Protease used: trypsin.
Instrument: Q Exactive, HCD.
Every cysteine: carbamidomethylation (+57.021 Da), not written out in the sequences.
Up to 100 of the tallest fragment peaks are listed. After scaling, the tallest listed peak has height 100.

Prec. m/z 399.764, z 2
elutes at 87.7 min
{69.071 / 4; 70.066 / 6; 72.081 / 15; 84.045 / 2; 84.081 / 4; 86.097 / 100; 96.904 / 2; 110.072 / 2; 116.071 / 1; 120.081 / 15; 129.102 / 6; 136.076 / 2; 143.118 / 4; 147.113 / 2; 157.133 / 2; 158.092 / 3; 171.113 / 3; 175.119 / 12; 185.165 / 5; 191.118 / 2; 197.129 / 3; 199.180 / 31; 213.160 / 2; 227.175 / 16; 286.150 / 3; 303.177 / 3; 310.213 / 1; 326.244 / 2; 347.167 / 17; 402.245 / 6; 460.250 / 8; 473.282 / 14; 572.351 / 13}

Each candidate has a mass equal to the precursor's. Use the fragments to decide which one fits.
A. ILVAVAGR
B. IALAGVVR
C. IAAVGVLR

Result: A, ILVAVAGR. b and y ion matches: 7 for A, 1 for B and 1 for C.

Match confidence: 99%
Annotated peaks: 175.119 = y1; 303.177 = y3; 402.245 = y4; 473.282 = y5; 572.351 = y6; 227.175 = b2; 326.244 = b3; 158.092 = y1-NH3; 286.150 = y3-NH3; 199.180 = a2; 143.118 = int VA-CO; 171.113 = int VA; 185.165 = int LV-CO; 213.160 = int LV; 72.081 = imm V; 86.097 = imm L/I